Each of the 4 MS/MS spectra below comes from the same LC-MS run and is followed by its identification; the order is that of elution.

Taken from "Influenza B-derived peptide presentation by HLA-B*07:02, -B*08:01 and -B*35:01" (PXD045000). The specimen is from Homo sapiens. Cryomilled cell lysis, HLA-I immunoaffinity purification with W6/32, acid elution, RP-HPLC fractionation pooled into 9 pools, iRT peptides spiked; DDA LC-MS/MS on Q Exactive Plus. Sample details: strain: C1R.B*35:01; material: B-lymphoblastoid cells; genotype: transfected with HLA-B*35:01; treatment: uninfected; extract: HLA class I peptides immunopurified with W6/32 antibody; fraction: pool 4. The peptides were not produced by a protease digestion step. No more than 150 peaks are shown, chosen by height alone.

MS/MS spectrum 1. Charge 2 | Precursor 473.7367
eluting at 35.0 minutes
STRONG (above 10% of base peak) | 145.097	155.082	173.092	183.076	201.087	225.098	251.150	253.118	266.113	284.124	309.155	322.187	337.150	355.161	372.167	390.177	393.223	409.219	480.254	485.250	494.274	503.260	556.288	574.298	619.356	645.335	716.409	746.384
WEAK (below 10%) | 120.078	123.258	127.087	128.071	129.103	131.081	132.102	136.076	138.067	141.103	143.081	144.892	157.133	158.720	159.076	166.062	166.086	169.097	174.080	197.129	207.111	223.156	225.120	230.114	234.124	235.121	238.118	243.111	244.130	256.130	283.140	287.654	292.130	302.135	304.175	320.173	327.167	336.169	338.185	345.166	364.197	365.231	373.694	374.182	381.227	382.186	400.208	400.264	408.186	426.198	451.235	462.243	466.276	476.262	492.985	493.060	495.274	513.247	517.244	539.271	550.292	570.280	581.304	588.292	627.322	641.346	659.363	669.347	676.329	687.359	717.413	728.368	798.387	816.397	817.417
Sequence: EATAAIHSF (confidence 0.99)
Fragment ions:
143.081	int AA
166.086	y1
173.092	a2
183.076	b2-18
201.087	b2
223.156	int IH-28
225.098	int HS
244.130	int ATA
251.150	int IH
253.118	y2
284.124	b3-18
287.654	y5(2+)
302.135	b3
320.173	int IHS-18
322.187	int AIH
338.185	int IHS
355.161	b4-18
372.167	y3-18
373.694	y7(2+)
382.186	b8-18(2+)
390.177	y3
393.223	int AAIH
400.208	y8-18(2+)
409.219	int AIHS
426.198	b5-18
485.250	y4-18
503.260	y4
556.288	y5-18
574.298	y5
627.322	y6-18
645.335	y6
728.368	y7-18
746.384	y7
817.417	y8

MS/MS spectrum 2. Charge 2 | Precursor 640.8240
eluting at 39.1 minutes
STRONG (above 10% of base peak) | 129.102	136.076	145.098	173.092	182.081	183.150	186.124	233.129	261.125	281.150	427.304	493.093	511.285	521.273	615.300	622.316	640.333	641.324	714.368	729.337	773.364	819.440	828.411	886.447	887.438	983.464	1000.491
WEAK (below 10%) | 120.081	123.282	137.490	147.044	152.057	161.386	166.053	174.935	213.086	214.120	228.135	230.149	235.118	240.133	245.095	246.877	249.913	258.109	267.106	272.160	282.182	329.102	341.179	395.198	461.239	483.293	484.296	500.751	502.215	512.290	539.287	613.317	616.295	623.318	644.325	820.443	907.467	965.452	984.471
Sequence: TAVKEDEINVY (confidence 0.99)
Fragment ions:
136.076	Y immonium
145.098	a2
173.092	b2
182.081	y1
186.124	int NV-28
214.120	int NV
228.135	int IN
272.160	b3
281.150	y2
500.751	b9(2+)
502.215	int KEDE
511.285	b5-18
512.290	b5-18 13C
644.325	b6
773.364	b7
886.447	b8
983.464	b9-17
984.471	b9-17 13C
1000.491	b9

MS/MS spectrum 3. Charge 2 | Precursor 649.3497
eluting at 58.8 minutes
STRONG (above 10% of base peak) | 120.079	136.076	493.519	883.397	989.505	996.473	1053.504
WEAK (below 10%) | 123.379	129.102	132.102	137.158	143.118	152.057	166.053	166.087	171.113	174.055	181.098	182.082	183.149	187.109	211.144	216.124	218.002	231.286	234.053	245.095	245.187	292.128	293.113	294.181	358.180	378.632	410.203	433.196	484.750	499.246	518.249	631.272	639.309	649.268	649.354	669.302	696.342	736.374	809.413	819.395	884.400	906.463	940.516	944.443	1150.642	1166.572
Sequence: M[Oxidation]PISSHVDLGLL (confidence 0.99)
Fragment ions:
132.102	y1
143.118	int LG-28
171.113	int LG
181.098	b2-64
183.149	int PI-28
211.144	int PI
245.095	b2
245.187	y2
294.181	b3-64
358.180	b3
433.196	b8-18(2+)
518.249	b10-18(2+)
669.302	b6
819.395	b8-64
883.397	b8
884.400	b8 13C
940.516	y9
989.505	b10-64
996.473	b9
1053.504	b10
1150.642	y11

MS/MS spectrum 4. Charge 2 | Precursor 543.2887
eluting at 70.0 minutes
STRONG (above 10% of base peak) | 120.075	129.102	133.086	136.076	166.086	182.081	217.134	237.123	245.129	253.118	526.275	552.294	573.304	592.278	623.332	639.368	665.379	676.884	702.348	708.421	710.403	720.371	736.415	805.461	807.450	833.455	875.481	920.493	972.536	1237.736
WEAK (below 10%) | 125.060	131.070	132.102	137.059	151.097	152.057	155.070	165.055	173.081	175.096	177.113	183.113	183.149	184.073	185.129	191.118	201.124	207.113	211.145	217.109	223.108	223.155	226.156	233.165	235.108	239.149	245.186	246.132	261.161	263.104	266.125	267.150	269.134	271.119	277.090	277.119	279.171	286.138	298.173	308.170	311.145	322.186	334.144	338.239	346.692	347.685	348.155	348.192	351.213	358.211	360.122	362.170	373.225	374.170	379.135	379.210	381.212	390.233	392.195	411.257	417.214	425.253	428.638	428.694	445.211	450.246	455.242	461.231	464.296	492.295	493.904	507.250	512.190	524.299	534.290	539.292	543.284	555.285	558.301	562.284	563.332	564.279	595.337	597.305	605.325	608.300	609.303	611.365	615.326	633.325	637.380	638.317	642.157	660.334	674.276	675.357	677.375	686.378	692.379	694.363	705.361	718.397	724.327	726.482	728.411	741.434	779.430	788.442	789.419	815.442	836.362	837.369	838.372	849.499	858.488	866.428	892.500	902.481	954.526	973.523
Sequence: KPFEAFLSF (confidence 0.99)
Fragment ions:
166.086	y1
226.156	b2
235.108	y2-18
253.118	y2
348.155	int FEA
348.192	y3-18
373.225	b3
374.170	int PFE
445.211	int PFEA
543.284	precursor(2+)
573.304	b5
592.278	int PFEAF
692.379	a6
705.361	int PFEAFL
720.371	b6
805.461	a7
815.442	b7-18
833.455	b7
902.481	b8-18
920.493	b8
Apparently also in the isolation window: IPFLGHAIAF [z=2] - b2 211.145, y2 237.123, b3 358.211, y5 558.301, y6 615.326, b6 665.379, y7 728.411, b7 736.415, b8 849.499, y8 875.481, y9 972.536